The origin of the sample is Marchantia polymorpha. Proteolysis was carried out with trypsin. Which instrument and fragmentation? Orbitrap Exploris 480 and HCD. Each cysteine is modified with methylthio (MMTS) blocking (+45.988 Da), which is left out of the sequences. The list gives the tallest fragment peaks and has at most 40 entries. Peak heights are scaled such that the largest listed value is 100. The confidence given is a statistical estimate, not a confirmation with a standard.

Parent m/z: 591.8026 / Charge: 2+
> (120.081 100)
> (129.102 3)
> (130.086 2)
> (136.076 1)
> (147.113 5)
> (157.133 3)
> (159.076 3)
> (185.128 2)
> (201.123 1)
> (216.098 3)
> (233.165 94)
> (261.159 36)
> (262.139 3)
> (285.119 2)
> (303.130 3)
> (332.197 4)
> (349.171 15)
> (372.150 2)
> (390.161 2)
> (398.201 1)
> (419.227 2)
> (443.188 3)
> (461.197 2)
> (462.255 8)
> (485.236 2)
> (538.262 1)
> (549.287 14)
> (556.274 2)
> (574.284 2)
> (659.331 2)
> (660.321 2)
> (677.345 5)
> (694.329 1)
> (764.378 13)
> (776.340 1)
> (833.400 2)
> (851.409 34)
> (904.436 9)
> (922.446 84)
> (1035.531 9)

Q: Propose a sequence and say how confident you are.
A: FLASSQSLSDK
Confidence in the match: 99%

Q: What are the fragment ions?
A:
120.081	imm(F)
129.102	y_1-H2O
130.086	y_1-NH3
147.113	y_1
157.133	int LA-CO
159.076	int AS
185.128	int LA
201.123	int SL
216.098	int SQ
233.165	a_2
261.159	b_2
262.139	y_2
285.119	int SSQ-H2O
303.130	int SSQ
332.197	b_3
349.171	y_3
390.161	int SSQS
419.227	b_4
462.255	y_4
549.287	y_5
659.331	y_6-H2O
660.321	y_6-NH3
677.345	y_6
764.378	y_7
833.400	y_8-H2O
851.409	y_8
904.436	b_9-NH3
922.446	y_9
1035.531	y_10

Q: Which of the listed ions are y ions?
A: y1, y2, y3, y4, y5, y6, y7, y8, y9 and y10.

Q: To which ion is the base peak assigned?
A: The ion imm(F) accounts for m/z 120.081: the immonium ion of phenylalanine.

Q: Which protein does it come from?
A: TOG domain-containing protein (Mp_3g24000, A0AAF6B465), residues 629 to 639 (shared; other genes: 1).

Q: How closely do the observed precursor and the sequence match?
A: -1.8 ppm, based on a calculated m/z of 591.8037.